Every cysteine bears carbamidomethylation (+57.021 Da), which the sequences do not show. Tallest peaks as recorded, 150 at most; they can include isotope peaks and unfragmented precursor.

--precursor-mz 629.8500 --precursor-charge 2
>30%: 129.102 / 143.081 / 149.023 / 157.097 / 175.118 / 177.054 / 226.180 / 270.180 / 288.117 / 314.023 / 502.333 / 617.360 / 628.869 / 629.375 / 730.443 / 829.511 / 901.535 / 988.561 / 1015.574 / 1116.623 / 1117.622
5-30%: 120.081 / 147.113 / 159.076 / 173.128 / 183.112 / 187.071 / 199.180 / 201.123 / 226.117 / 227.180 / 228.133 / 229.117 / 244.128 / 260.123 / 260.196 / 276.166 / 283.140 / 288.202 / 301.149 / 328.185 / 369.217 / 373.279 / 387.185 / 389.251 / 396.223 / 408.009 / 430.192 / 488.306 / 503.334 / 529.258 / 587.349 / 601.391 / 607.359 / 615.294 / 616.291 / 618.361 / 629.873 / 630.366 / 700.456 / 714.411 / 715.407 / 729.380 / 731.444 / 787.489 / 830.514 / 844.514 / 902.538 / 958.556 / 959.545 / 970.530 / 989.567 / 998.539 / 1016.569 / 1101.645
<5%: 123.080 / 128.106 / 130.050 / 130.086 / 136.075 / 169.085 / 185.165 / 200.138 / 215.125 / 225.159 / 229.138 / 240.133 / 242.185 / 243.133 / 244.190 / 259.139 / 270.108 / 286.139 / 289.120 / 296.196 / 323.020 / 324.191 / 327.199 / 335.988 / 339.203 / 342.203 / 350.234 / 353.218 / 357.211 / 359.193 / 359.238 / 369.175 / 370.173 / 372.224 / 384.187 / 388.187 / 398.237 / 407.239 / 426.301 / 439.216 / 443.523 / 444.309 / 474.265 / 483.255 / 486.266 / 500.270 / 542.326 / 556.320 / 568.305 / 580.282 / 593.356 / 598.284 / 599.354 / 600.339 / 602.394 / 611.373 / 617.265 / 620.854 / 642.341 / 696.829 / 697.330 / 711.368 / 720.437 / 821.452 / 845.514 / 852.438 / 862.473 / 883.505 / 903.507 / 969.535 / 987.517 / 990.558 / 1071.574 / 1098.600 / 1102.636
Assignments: y1 at 175.118, y2 at 276.166, y3 at 389.251, y4 at 502.333, y5 at 617.360, y6 at 730.443, y7 at 829.511, y8 at 958.556, y9 at 1015.574, y10 at 1116.623, b1 at 143.081, b2 at 244.128, b3 at 301.149, b4 at 430.192, b5 at 529.258, b6 at 642.341, y2-NH3 at 259.139, y3-NH3 at 372.224, y5-H2O at 599.354, y6-NH3²⁺ at 357.211, y9-NH3 at 998.539, b2-H2O at 226.117, b3-H2O at 283.140, b8-H2O at 852.438, int(TG) at 159.076, int(GE) at 187.071, int(EV-CO) at 201.123, int(EV) at 229.117, int(TGE-H2O) at 270.108, int(GEV) at 286.139, int(TGE) at 288.117, int(EVL-H2O) at 324.191, int(VLD) at 328.185, int(EVL) at 342.203, int(TGEV) at 387.185, int(TGE) isotope at 289.120, int(TGEV) isotope at 388.187, y4 isotope at 503.334, y5 isotope at 618.361, y6 isotope at 731.444, y7 isotope at 830.514, y9 isotope at 1016.569, y10 isotope at 1117.622
What it could be:
#1 [Carbamyl]-VTGEVLDILTR (confident)
Modified residues: carbamylation on the N-terminus
Molecular formula: C54H95N15O19
Cleavages seen: 10 of 10
Observed mass: 1257.685 Da
Order not fixed by the main ion series: none

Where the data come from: Biological source: Homo sapiens. Enzyme: trypsin. The experiment used HCD for fragmentation.